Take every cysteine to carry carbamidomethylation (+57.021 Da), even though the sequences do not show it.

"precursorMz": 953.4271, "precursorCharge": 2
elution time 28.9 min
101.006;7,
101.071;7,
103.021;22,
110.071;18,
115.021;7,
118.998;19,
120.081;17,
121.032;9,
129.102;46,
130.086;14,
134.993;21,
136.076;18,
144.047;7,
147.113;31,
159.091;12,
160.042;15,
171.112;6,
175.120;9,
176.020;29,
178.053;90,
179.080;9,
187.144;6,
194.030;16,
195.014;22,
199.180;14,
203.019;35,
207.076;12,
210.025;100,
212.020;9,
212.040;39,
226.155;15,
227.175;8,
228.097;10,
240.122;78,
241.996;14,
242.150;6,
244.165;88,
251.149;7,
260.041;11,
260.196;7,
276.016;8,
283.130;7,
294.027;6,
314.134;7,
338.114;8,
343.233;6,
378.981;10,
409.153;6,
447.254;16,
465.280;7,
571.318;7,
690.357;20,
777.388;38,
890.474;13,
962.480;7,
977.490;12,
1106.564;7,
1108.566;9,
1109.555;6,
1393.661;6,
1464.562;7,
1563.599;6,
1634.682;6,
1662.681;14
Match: [+43.0058]-YMACCMLYRGDVVPK, probability 90%
PTMs: carbamylation on the N-terminus
Chemical formula: C81H128N22O23S4
Calculated mass: 1904.8406 Da
Mass error: -0.5 ppm
Intensity explained: 24%
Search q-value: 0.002
Order taken from the database: C4-D11
Peak labels:
  129.102 y1-H2O
  130.086 y1-NH3
  136.076 immonium Y
  147.113 y1
  179.080 a1
  207.076 b1
  226.155 y2-H2O
  244.165 y2
  338.114 b2
  343.233 y3
  409.153 b3
  1464.562 b11
  1634.682 a13
  1662.681 b13

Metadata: The biological source of the sample is Mus musculus. Recorded for this sample: strain: C57BL/6; material: testis lysate; treatment: anti-TSSK2 immunoprecipitation; extract: co-immunoprecipitation on Protein G beads. enzyme=trypsin. Which instrument and fragmentation? Q Exactive HF and HCD.